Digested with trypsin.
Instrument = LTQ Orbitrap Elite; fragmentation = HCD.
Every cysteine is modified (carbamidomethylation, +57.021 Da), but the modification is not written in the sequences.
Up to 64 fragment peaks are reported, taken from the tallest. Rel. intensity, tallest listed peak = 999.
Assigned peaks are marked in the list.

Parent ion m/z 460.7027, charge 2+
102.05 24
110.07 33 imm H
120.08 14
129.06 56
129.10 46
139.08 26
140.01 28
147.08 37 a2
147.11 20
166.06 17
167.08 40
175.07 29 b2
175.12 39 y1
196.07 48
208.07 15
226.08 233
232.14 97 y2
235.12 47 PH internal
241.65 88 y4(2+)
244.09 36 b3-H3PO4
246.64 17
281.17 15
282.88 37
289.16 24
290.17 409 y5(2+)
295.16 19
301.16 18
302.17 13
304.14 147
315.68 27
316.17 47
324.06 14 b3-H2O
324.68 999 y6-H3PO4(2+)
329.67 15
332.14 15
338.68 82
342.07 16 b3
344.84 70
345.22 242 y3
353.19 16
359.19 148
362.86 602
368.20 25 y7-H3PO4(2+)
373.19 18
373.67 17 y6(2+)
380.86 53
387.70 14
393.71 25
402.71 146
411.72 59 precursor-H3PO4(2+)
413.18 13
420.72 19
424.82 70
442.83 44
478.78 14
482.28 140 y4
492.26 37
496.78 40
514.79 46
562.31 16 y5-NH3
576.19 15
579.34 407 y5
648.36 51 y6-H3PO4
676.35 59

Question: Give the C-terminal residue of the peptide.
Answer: Arginine (R)

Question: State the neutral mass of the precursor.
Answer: Mass (neutral) 919.391 Da, computed as (m/z − 1.00728) × 2.

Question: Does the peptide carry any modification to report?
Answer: Yes, the peptide is modified: phosphorylation on S3.

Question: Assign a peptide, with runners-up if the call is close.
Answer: SSS[Phospho]PHLGR (confidence 0.99)

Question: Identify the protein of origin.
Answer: Tau-tubulin kinase 2 (TTBK2, Q6IQ55), residues 1180 to 1187.

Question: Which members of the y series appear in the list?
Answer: y1, y2, y3, y4, y5 and y6.

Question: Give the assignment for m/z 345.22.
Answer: Ion y3 is the peak at m/z 345.22: the last 3 residues (LGR), charge 1+.